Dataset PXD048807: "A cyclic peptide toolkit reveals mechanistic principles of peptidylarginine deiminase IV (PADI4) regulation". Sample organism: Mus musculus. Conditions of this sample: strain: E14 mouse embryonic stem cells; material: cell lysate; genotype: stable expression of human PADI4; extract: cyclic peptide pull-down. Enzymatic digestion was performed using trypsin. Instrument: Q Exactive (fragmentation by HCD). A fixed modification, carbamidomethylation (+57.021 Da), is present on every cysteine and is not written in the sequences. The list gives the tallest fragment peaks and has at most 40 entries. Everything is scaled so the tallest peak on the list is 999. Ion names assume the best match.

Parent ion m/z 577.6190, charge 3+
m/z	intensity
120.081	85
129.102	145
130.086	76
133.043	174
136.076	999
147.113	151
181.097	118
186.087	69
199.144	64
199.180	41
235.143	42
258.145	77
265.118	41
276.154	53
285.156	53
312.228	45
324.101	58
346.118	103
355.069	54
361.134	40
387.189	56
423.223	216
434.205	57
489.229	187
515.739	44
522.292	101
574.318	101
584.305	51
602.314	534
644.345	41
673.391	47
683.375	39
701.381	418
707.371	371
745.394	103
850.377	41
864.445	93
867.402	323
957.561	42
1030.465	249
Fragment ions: 147.11 y1 +K, 276.15 y2 +E, 423.22 y3 +F, 522.29 y4 +V, 707.37 y6 +GQ, 867.40 y7 +C, 434.21 y7^2+, 1030.47 y8 +Y, 515.74 y8^2+, 489.23 b5, 602.31 b6 +I, 701.38 b7 +V, 864.45 b8 +Y, 129.10 y1-18, 130.09 y1-17, 258.15 y2-18, 850.38 y7-17, 285.16 b3-18, 584.31 b6-18, 683.38 b7-18, 574.32 a6, 673.39 a7, 186.09 GQ internal, 324.10 YC internal, 346.12 CGQ internal, 361.13 SSGE internal, 387.19 SGEI internal, 120.08 immonium F, 133.04 immonium C(cam), 136.08 immonium Y
Peptide matches:
1) KSSGEIVYCGQVFEK: 99%
Elemental formula: C76H119N19O25S
Precursor mass error: +0.4 ppm
Intensity explained: 89%
Bonds covered: 9 of 14
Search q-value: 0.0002
Order not shown by the fragments: K1-E5, G10-Q11